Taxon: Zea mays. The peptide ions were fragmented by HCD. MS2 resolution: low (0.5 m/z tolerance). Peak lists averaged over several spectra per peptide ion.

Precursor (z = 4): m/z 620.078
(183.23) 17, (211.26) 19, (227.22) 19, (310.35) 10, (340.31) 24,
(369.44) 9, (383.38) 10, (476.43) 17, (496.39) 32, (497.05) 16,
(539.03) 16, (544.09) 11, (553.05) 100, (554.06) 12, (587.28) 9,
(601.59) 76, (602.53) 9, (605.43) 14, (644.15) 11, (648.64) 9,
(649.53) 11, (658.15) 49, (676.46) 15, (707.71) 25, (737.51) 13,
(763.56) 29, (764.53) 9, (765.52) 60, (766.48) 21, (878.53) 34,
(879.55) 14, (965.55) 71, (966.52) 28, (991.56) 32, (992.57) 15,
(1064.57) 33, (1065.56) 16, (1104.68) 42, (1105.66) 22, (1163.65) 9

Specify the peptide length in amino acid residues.
23 residues in total.

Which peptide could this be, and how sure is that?
- GHRVESVPELPLVVSDSAESIEK: 0.99

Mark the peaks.
  476.43 y4
  605.43 y5 +E
  676.46 y6 +A
  763.56 y7 +S
  878.53 y8 +D
  965.55 y9 +S
  1064.57 y10 +V
  1163.65 y11 +V
  765.52 b7
  383.38 b7++
  991.56 b9 +PE
  496.39 b9++
  1104.68 b10 +L
  553.05 b10++
  601.59 b11++ +P
  658.15 b12++ +L
  707.71 b13++ +V
  737.51 a7
  764.53 y7 isotope
  766.48 b7 isotope
  879.55 y8 isotope
  966.52 y9 isotope
  992.57 b9 isotope
  1065.56 y10 isotope
  1105.66 b10 isotope

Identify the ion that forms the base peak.
It is b10++ at m/z 553.05: the first 10 residues (GHRVESVPEL), charge 2+.